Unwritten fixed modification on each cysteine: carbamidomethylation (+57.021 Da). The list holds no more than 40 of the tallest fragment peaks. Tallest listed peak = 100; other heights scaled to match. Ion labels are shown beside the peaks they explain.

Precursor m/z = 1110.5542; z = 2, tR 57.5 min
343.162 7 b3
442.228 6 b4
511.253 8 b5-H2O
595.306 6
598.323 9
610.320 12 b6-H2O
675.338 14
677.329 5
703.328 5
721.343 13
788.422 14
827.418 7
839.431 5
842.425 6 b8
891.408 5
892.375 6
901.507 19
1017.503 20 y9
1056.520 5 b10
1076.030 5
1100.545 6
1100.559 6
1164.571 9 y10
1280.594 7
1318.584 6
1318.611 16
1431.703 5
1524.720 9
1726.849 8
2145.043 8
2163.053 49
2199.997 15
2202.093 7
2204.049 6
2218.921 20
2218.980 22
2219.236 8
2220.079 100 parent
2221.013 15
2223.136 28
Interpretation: DNIVSVDVVDFPELGM(+15.99)EAVR
Confidence: 90%
Alternative assignments: none close
Modified residues: oxidation on M16
Molecular formula: C96H154N24O34S
Theoretical neutral mass: 2219.0780 Da
Intensity explained: 33%
Backbone bonds with an ion: 5 of 19
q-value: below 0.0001
Residues the ladder does not order: D1-I3, S5-V8, V9-D10, P12-R20

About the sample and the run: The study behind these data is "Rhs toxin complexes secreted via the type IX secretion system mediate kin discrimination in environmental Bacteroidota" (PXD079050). The analysed material came from Chryseobacterium nematophagum. The sample: material: culture supernatant (secreted proteins); time: overnight culture; extract: TCA precipitation. Protein cleavage by trypsin. MS/MS acquired on timsTOF HT.